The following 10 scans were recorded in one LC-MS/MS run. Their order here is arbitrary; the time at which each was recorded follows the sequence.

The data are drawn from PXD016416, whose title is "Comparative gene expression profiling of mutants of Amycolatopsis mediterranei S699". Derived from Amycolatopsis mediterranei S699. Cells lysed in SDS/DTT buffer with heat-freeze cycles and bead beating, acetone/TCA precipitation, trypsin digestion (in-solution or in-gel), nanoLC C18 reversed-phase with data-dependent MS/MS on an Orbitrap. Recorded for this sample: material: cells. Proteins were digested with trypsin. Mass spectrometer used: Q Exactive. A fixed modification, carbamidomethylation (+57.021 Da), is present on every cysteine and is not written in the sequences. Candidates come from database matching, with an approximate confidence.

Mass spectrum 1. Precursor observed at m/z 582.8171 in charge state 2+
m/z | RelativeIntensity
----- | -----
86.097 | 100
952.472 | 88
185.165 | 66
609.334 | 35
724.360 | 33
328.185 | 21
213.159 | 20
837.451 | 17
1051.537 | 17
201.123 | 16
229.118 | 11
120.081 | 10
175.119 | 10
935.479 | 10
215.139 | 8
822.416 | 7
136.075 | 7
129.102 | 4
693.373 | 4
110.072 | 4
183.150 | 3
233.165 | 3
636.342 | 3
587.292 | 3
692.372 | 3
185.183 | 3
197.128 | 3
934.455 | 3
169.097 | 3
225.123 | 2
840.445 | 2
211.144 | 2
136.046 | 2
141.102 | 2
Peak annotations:
m/z 86.097: imm. L/I
m/z 952.472: y(8)
m/z 185.165: a(2)
m/z 609.334: y(5)
m/z 724.360: y(6)
m/z 328.185: b(3)
m/z 213.159: b(2)
m/z 837.451: y(7)
m/z 1051.537: y(9)
m/z 201.123: int DI-28
m/z 229.118: int DI
m/z 175.119: y(1)
m/z 215.139: int LT
m/z 136.075: imm. Y
m/z 197.128: int LT-18
m/z 934.455: y(8)-18
Call: IVDIDGLTYR, probability 99%
Elution time: 42.9 minutes

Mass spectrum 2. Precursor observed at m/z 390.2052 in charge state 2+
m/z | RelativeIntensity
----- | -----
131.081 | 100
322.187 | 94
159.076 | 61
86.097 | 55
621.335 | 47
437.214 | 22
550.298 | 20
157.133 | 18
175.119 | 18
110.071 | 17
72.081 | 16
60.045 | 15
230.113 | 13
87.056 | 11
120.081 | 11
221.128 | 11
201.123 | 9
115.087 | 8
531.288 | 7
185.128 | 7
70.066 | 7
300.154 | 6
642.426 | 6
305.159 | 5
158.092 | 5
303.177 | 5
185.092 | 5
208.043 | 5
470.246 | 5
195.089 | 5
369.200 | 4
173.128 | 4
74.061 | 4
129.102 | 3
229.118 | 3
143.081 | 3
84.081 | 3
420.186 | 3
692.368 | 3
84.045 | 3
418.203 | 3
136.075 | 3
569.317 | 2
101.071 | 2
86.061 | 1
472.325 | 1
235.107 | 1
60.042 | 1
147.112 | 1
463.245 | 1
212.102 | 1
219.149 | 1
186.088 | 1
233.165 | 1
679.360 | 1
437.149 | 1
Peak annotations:
m/z 131.081: a(2)
m/z 322.187: y(2)
m/z 159.076: b(2)
m/z 86.097: imm. L/I
m/z 621.335: y(5)
m/z 437.214: y(3)
m/z 550.298: y(4)
m/z 175.119: y(1)
m/z 60.045: a(1)
m/z 230.113: b(3)
m/z 120.081: imm. F
m/z 201.123: int LD-28
m/z 115.087: int AA-28
m/z 305.159: y(2)-17
m/z 158.092: y(1)-17
m/z 229.118: int LD
m/z 143.081: int AA
m/z 420.186: y(3)-17
m/z 692.368: y(6)
m/z 212.102: b(3)-18
Call: SAALDFR, probability 99%
Probably co-isolated: LADLANVTGHR/3 at m/z 389.55, with b(2) 185.128, b(3) 300.154, y(3) 369.200, y(4) 470.246, y(5) 569.317
Elution time: 32.5 minutes

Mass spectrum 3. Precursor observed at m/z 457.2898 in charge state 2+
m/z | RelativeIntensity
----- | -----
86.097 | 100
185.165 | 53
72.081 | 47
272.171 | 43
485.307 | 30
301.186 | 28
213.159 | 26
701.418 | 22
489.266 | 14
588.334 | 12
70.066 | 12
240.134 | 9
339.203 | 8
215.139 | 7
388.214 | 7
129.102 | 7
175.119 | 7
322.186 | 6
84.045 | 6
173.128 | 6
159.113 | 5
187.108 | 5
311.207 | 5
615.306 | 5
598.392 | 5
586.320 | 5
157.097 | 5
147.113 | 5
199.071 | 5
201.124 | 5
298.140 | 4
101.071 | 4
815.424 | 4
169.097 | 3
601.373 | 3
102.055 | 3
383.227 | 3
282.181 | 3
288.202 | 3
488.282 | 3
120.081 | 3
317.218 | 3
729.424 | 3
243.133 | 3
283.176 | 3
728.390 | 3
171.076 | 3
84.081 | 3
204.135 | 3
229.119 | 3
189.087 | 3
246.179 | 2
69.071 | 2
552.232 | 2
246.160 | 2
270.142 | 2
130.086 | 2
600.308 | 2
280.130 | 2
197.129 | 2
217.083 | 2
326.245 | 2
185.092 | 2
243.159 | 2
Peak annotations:
m/z 86.097: imm. L/I
m/z 185.165: a(2)
m/z 72.081: imm. V
m/z 301.186: y(3)
m/z 213.159: b(2)
m/z 701.418: y(7)
m/z 489.266: y(5)
m/z 588.334: y(6)
m/z 70.066: imm. P
m/z 388.214: y(4)
m/z 129.102: y(1)-18
m/z 173.128: int VT-28
m/z 187.108: y(2)-17
m/z 157.097: int SP-28
m/z 147.113: y(1)
m/z 201.124: int VT
m/z 283.176: y(3)-18
m/z 171.076: int TS-18
m/z 84.081: imm. K-17
m/z 204.135: y(2)
m/z 189.087: int TS
m/z 130.086: y(1)-17
m/z 326.245: b(3)
m/z 185.092: int SP
Call: LVIVTSPGK, probability 99%
Elution time: 32.6 minutes

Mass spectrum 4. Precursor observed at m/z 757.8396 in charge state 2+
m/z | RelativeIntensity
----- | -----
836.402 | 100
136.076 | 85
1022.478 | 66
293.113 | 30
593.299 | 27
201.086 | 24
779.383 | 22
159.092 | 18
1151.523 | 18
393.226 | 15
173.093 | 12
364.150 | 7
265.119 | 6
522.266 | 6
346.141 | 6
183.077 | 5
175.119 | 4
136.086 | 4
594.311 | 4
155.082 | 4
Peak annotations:
m/z 836.402: y(7)
m/z 136.076: imm. Y
m/z 1022.478: y(8)
m/z 293.113: int YE
m/z 593.299: y(5)
m/z 201.086: b(2)
m/z 779.383: y(6)
m/z 159.092: imm. W
m/z 1151.523: y(9)
m/z 393.226: y(3)
m/z 173.093: a(2)
m/z 364.150: b(3)
m/z 265.119: int YE-28
m/z 522.266: y(4)
m/z 346.141: b(3)-18
m/z 183.077: b(2)-18
m/z 175.119: y(1)
Call: EAYEWGWAEFAR, probability 99%
Elution time: 52.1 minutes

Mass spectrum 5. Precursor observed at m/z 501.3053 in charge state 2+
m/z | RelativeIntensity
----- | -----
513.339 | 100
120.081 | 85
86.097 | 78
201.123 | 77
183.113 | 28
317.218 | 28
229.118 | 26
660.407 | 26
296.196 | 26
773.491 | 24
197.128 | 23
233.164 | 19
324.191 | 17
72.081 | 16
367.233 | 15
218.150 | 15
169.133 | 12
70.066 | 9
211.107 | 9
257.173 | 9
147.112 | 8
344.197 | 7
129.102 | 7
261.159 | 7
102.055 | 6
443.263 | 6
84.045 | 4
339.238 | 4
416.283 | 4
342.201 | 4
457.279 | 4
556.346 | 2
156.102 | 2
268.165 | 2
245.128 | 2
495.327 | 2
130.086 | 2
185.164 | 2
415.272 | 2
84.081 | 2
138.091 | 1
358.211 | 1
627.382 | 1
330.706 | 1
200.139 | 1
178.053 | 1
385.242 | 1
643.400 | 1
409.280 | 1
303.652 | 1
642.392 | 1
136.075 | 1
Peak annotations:
m/z 513.339: y(5)
m/z 120.081: imm. F
m/z 86.097: imm. L/I
m/z 201.123: a(2)
m/z 317.218: y(3)
m/z 229.118: b(2)
m/z 660.407: y(6)
m/z 296.196: int PVV
m/z 773.491: y(7)
m/z 197.128: int PV
m/z 233.164: int LF-28
m/z 324.191: b(3)-18
m/z 72.081: imm. V
m/z 367.233: int PVVA
m/z 218.150: y(2)
m/z 169.133: int PV-28
m/z 70.066: imm. P
m/z 211.107: b(2)-18
m/z 257.173: y(5)^2
m/z 147.112: y(1)
m/z 344.197: int FPV
m/z 129.102: y(1)-18
m/z 261.159: int LF
m/z 102.055: a(1)
m/z 443.263: int FPVV
m/z 84.045: imm. E-18
m/z 416.283: y(4)
m/z 342.201: b(3)
m/z 457.279: int VLFP
m/z 245.128: int FP
m/z 130.086: y(1)-17
m/z 84.081: imm. K-17
m/z 358.211: int LFP
m/z 330.706: y(6)^2
m/z 200.139: y(2)-18
Call: EVLFPVVAK, probability 99%
Elution time: 43.4 minutes

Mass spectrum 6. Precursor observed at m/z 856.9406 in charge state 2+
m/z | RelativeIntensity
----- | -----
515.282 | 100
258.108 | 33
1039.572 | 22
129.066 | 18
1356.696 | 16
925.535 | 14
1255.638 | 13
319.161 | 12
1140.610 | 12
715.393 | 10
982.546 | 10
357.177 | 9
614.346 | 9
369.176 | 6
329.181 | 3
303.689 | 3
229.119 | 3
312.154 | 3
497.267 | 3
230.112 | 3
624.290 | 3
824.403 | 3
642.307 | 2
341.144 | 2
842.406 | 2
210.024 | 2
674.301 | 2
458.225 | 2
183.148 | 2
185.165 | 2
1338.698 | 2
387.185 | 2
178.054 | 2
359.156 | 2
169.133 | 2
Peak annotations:
m/z 515.282: y(5)
m/z 258.108: b(3)
m/z 1039.572: y(11)
m/z 129.066: b(2)
m/z 1356.696: y(14)
m/z 925.535: y(9)
m/z 1255.638: y(13)
m/z 319.161: y(3)
m/z 1140.610: y(12)
m/z 715.393: y(7)
m/z 982.546: y(10)
m/z 357.177: b(4)
m/z 614.346: y(6)
m/z 369.176: int PVGD
m/z 329.181: a(4)
m/z 229.119: int EV
m/z 497.267: y(5)-18
m/z 230.112: a(3)
m/z 674.301: b(7)
m/z 458.225: b(5)
m/z 1338.698: y(14)-18
Call: GAEVTDTGGPITVPVGDK, probability 99%
Elution time: 38.4 minutes

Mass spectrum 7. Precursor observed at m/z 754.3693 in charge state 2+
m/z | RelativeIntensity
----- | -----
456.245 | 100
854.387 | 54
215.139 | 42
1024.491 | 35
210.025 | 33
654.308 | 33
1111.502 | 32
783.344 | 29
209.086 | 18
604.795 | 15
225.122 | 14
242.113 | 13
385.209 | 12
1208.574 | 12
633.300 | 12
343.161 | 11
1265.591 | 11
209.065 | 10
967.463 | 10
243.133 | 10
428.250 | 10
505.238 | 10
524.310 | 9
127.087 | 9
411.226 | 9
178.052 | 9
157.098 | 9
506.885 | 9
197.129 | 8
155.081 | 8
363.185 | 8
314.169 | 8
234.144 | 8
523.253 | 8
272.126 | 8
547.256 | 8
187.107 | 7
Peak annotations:
m/z 854.387: y(7)
m/z 215.139: a(2)
m/z 1024.491: y(9)
m/z 654.308: y(5)
m/z 783.344: y(6)
m/z 604.795: y(11)^2
m/z 225.122: b(2)-18
m/z 242.113: int GPS
m/z 1208.574: y(11)
m/z 633.300: y(12)^2
m/z 1265.591: y(12)
m/z 967.463: y(8)
m/z 243.133: b(2)
m/z 127.087: int GP-28
m/z 155.081: int GP
m/z 363.185: y(3)
m/z 314.169: int LAE
m/z 234.144: y(2)
m/z 523.253: b(6)-18
m/z 547.256: y(10)-18^2
Call: ELGPSGLAEYQESK, probability 99%
Elution time: 43.3 minutes

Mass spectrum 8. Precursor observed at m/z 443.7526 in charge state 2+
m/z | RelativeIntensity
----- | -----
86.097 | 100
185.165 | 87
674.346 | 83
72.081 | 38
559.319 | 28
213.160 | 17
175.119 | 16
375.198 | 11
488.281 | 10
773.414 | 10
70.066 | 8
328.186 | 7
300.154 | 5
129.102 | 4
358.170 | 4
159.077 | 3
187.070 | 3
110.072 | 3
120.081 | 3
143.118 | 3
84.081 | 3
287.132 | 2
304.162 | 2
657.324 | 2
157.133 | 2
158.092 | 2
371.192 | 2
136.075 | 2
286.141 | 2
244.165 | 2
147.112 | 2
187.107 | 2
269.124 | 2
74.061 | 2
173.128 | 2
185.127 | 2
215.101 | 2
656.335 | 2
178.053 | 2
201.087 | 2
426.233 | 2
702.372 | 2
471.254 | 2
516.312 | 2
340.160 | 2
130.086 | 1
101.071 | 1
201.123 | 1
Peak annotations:
m/z 86.097: imm. L/I
m/z 185.165: a(2)
m/z 674.346: y(6)
m/z 72.081: imm. V
m/z 559.319: y(5)
m/z 213.160: b(2)
m/z 175.119: y(1)
m/z 375.198: y(3)
m/z 488.281: y(4)
m/z 773.414: y(7)
m/z 328.186: b(3)
m/z 300.154: int DAL
m/z 358.170: y(3)-17
m/z 159.077: int DA-28
m/z 187.070: int DA
m/z 287.132: y(2)-17
m/z 304.162: y(2)
m/z 657.324: y(6)-17
m/z 157.133: int AL-28
m/z 158.092: y(1)-17
m/z 371.192: int DALA
m/z 286.141: int VDA
m/z 187.107: int VD-28
m/z 185.127: int AL
m/z 215.101: int VD
m/z 656.335: y(6)-18
m/z 201.087: int AE
m/z 471.254: y(4)-17
Call: LVDALAER, probability 85% / LVDAIAER, probability 15%
These differ only by I and L, which have the same mass.
Elution time: 32.3 minutes

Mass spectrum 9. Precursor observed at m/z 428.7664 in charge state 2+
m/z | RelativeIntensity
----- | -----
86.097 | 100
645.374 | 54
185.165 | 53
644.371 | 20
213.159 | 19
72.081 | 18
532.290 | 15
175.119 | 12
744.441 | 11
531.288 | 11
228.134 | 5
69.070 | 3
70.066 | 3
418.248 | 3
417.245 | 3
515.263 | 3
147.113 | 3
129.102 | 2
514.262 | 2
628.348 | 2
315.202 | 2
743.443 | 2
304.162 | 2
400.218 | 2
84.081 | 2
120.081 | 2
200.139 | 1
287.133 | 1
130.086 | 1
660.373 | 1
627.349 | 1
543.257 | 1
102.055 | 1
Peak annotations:
m/z 86.097: imm. L/I
m/z 185.165: a(2)
m/z 644.371: y(5)
m/z 213.159: b(2)
m/z 72.081: imm. V
m/z 175.119: y(1)
m/z 531.288: y(4)
m/z 228.134: int IN
m/z 417.245: y(3)
m/z 514.262: y(4)-17
m/z 743.443: y(6)
m/z 304.162: y(2)
m/z 400.218: y(3)-17
m/z 200.139: int IN-28
m/z 287.133: y(2)-17
m/z 627.349: y(5)-17
m/z 102.055: imm. E
Call: IVINLER, probability 99%
Elution time: 36.8 minutes

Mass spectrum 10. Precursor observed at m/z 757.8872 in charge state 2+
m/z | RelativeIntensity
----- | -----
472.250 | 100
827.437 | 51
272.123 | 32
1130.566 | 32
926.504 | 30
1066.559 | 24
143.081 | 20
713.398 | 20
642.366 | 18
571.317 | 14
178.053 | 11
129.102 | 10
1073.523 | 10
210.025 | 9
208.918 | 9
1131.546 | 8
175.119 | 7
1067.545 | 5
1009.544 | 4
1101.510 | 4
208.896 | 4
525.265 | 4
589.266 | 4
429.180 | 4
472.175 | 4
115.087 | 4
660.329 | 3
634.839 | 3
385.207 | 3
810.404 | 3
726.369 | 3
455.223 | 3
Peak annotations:
m/z 472.250: y(4)
m/z 827.437: y(8)
m/z 272.123: b(3)
m/z 1130.566: y(11)
m/z 926.504: y(9)
m/z 1066.559: y(11)-64
m/z 143.081: b(2)
m/z 713.398: y(7)
m/z 642.366: y(6)
m/z 571.317: y(5)
m/z 1073.523: y(10)
m/z 175.119: y(1)
m/z 1009.544: y(10)-64
m/z 525.265: b(6)-64
m/z 589.266: b(6)
m/z 115.087: a(2)
m/z 385.207: b(4)
m/z 810.404: y(8)-17
m/z 455.223: y(4)-17
Call: AAELGM(ox)VNAAVPAER, probability 99%
Elution time: 35.4 minutes